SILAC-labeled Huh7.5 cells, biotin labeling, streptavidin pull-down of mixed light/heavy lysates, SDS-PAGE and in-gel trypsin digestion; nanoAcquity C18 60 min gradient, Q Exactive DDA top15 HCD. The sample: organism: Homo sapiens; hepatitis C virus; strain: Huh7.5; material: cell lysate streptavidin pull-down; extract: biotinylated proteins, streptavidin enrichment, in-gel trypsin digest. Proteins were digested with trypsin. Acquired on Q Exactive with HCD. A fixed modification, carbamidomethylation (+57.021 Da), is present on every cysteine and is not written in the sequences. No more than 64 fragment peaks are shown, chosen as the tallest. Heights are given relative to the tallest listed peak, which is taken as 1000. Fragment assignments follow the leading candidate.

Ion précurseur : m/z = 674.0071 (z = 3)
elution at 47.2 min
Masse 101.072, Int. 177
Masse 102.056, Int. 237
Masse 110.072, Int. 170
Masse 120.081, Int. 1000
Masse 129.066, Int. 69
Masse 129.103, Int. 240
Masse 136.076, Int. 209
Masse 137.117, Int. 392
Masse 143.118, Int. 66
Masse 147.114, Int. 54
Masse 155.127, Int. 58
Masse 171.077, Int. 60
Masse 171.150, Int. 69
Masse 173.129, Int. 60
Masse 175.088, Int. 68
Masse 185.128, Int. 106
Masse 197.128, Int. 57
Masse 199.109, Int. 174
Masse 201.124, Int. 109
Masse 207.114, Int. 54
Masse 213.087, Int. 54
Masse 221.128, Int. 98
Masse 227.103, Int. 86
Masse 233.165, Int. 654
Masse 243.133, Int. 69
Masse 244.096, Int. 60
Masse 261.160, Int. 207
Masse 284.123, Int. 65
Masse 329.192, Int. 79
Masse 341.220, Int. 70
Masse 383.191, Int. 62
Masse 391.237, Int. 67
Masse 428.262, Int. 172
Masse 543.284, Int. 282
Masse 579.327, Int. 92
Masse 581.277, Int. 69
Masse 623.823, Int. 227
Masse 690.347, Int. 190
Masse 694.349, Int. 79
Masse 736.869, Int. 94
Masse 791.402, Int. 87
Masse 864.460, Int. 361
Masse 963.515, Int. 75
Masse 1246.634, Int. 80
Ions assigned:
| m/z | ion |
|---|---|
| 185.13 | y(1) +R[Label:13C(6)15N(4)] |
| 579.33 | y(5) |
| 694.35 | y(6) +D |
| 864.46 | y(8) +GL |
| 963.52 | y(9) +V |
| 1246.63 | y(12) +PDA |
| 623.82 | y(12)++ |
| 736.87 | y(14)++ +PE |
| 261.16 | b(2) +FL |
| 233.17 | a(2) |
| 199.11 | internal-EP-CO |
| 213.09 | internal-PD |
| 227.10 | internal-EP |
| 284.12 | internal-PDA |
| 341.22 | internal-AVGL |
| 383.19 | internal-PDAV |
| 102.06 | immonium E |
| 110.07 | immonium H |
| 120.08 | immonium F |
What it could be:
#1 FLGTEPEPDAVGLDSGHIR[Label:13C(6)15N(4)]: 0.90
Modified residues: a heavy SILAC label on R19 | Elemental formula: C82[13C]6H136N20[15N]4O30 | Monoisotopic mass: 2018.9937 Da | Precursor mass error: +2.9 ppm | Share of listed intensity explained: 57% | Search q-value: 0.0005 | Source protein: Thiosulfate sulfurtransferase (TST, Q16762) | Order taken from the database: F1-L2, G3-E5, P6-E7, P8-A10, G12-L13, S15-I18